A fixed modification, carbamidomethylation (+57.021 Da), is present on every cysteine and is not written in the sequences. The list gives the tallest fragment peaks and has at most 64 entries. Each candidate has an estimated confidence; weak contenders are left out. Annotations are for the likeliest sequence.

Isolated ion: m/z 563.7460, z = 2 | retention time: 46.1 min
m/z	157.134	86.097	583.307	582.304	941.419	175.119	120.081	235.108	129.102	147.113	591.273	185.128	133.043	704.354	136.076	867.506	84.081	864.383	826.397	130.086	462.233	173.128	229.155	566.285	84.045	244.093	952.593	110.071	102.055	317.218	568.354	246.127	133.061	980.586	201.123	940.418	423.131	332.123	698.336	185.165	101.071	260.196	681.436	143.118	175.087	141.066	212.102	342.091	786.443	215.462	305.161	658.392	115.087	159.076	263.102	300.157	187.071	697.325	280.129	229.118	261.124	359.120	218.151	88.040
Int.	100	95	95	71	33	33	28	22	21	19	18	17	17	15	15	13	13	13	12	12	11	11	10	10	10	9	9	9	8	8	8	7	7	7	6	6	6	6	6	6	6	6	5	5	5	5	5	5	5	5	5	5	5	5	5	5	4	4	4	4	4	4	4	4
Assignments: 84.045 E-H2O immonium | 86.097 L/I immonium | 88.040 a1 | 102.055 E immonium | 120.081 F immonium | 133.043 C(cam) immonium | 175.119 y1 | 235.108 a2 | 263.102 b2 | 423.131 b3 | 462.233 y4 | 591.273 y5 | 704.354 y6 | 864.383 y7
Sequences that fit:
#1 DFCIEASER - very high
Modified residues: only the fixed ones | Elemental formula: C46H71N13O18S | Calculated monoisotopic mass: 1125.4761 Da | Error: +1.2 ppm | Explained intensity: 30% | Bonds covered: 5 of 8 | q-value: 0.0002 | Organism: Homo sapiens | Residues the ladder does not order: D1-F2, A6-E8
Probable co-eluting peptide: RVLQALEGLK (2+), giving 147.113 y1 | 260.196 y2 | 317.218 y3 | 568.354 b5 | 681.436 b6 | 867.506 b8 | 980.586 b9

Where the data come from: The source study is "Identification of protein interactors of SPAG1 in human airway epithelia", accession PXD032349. Derived from Homo sapiens. Protease for the digest: trypsin. MS/MS on Q Exactive HF, fragmentation by HCD.